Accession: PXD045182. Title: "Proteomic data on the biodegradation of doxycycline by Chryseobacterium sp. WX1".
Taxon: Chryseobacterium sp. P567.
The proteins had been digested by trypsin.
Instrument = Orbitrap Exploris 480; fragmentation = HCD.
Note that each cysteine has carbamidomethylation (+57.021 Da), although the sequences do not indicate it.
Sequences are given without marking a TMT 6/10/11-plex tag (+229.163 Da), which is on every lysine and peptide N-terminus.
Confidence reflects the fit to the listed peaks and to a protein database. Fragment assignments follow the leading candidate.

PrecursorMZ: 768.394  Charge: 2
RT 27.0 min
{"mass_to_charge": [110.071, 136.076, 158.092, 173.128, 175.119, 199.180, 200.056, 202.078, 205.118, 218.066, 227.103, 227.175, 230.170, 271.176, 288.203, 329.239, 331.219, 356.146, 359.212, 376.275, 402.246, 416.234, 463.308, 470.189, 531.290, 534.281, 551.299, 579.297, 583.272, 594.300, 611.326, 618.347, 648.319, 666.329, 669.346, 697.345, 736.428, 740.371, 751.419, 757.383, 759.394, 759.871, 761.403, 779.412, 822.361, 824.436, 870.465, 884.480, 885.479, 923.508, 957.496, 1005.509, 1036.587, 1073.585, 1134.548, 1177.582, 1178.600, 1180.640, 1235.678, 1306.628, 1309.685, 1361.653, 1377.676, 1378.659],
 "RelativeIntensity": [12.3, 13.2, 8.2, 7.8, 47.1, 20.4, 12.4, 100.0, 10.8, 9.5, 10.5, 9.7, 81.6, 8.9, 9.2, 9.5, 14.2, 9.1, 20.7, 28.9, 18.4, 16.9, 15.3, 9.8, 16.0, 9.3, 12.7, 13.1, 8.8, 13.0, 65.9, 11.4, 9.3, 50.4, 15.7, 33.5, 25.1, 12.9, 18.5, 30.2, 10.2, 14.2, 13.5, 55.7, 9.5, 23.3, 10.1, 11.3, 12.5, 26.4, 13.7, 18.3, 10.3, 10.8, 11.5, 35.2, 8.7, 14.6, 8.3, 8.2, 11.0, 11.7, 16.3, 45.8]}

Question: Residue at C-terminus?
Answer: Residue: arginine (R).

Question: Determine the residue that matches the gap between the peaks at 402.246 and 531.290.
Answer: A difference of 129.044 is observed; it matches glutamate (E), residue mass 129.043.

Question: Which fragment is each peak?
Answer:
175.119,y1 +R
288.203,y2 +L
402.246,y3 +N
531.290,y4 +E
757.383,y6 +PE
870.465,y7 +I
957.496,y8 +S
1177.582,y10 +GY
359.212,b1 +E
416.234,b2 +G
579.297,b3 +Y
666.329,b4 +S
779.412,b5 +I
1005.509,b7 +PE
1134.548,b8 +E
158.092,y1-17
271.176,y2-17
648.319,b4-18
761.403,b5-18
331.219,a1
551.299,a3
751.419,a5
759.394,parent-18^2+
356.146,int. PEE
470.189,int. PEEN
583.272,int. PEENL
136.076,immonium Y
230.170,intact tag

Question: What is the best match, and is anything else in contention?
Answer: EGYSIPEENLR [0.90]

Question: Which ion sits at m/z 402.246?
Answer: The signal at m/z 402.246 corresponds to y3, namely the last 3 residues (NLR), charge 1+.

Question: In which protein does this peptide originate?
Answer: glycine dehydrogenase (aminomethyl-transferring) (gcvP, A0AAD0YVB1, Chryseobacterium indologenes), residues 453 to 463; the same sequence is also encoded elsewhere (other genes: 2).